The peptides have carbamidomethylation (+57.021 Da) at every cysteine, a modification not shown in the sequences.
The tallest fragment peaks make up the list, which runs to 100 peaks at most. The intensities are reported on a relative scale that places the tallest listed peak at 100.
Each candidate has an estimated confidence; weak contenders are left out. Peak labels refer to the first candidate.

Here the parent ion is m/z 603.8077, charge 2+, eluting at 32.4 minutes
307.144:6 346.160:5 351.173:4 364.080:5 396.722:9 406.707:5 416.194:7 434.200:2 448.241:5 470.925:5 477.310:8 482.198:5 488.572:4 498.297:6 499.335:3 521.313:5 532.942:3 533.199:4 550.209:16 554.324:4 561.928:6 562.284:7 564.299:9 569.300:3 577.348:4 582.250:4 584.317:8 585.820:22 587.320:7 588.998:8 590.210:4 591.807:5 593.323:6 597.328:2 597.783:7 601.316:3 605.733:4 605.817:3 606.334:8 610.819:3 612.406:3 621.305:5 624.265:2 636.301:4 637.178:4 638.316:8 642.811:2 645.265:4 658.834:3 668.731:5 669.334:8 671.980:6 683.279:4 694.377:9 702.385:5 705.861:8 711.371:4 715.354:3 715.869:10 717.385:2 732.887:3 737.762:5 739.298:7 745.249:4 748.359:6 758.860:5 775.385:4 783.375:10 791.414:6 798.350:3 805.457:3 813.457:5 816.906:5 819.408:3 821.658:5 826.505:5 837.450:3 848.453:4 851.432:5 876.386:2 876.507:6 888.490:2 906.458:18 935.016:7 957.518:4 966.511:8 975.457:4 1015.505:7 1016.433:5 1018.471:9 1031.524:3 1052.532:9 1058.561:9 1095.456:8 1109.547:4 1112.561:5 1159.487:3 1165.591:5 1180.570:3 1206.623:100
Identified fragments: y5 = 694.377, y6 = 791.414, y7 = 848.453, y9 = 1052.532, y10 = 1109.547, b5 = 416.194
Leading candidate: PGFGGPVFSWR (65%); else other (35%)

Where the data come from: The sample derives from Homo sapiens. Proteins were cut into peptides with trypsin. Which instrument? maXis.